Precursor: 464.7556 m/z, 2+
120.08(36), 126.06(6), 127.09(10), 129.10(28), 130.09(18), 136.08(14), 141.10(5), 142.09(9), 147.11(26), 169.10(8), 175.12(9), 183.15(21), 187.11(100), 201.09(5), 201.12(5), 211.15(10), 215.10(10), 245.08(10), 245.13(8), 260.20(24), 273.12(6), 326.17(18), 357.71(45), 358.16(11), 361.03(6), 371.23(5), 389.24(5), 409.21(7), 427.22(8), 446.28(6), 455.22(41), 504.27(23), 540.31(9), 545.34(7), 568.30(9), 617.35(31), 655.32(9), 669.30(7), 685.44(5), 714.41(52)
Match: DVPLDEIK - 0.99
Mods: none
Elemental formula: C41H69N9O15
Calculated monoisotopic mass: 927.4913 Da
Share of listed intensity explained: 73%
Bond coverage: 6 of 7
Observed mass: 927.497 Da
Matched peaks: 147.11 y1 | 260.20 y2 | 389.24 y3 | 504.27 y4 | 617.35 y5 | 714.41 y6 | 357.71 y6(2+) | 215.10 b2 | 129.10 y1-H2O | 130.09 y1-NH3 | 371.23 y3-H2O | 187.11 a2 | 183.15 PL-CO internal | 211.15 PL internal | 245.08 DE internal | 326.17 PLD internal | 358.16 LDE internal | 455.22 PLDE internal | 568.30 PLDEI internal

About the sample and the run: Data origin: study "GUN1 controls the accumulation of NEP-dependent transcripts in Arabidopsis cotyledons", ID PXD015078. Derived from Arabidopsis thaliana. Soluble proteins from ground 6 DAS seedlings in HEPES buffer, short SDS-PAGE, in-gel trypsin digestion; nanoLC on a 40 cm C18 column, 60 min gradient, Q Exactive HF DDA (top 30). The sample: strain: Col-0; genotype: wild type; material: seedlings (cotyledons); treatment: lincomycin; time: 6 days after sowing; extract: soluble protein fraction. Digest: trypsin.